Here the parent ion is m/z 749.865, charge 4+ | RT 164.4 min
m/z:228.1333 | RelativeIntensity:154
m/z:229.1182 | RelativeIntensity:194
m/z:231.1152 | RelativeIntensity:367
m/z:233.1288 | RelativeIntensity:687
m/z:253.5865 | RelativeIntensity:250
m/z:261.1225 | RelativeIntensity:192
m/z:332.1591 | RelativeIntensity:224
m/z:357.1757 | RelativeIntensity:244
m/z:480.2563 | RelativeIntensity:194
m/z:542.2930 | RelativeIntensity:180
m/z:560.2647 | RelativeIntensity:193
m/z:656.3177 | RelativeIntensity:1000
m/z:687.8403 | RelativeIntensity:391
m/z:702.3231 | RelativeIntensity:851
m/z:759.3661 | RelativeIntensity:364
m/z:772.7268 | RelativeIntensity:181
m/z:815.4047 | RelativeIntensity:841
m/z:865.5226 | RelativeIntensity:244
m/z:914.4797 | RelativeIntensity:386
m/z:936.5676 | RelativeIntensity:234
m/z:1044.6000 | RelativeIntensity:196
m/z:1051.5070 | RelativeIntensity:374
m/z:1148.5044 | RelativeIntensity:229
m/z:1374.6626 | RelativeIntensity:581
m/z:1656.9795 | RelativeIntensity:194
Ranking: {"QMVVSDVMEEFLTIPAYEVLC(cam)NPSPK": 0.90}
Mods: carbamidomethylation on C21; Molecular formula: C133H210N30O42S3; Share of listed intensity explained: 52%; Bonds covered: 7 of 25; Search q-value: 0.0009; Protein's organism: Nematostella vectensis; Residues whose order the peaks leave open: Q1-V7, M8-E10, F11-I14, P15-E18, N22-K26
Marked peaks: y6 702.3231 | y7 815.4047 | y12 1374.6626 | y12++ 687.8403 | y8 914.4797 | int MV 231.1152 | b7 759.3661 | b10 1148.5044 | int PAY 332.1591 | int EV 229.1182 | y5 542.2930

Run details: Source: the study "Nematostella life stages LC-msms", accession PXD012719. This sample is of Nematostella vectensis origin. Proteolysis was carried out with trypsin. Data were collected with HCD fragmentation on Q Exactive.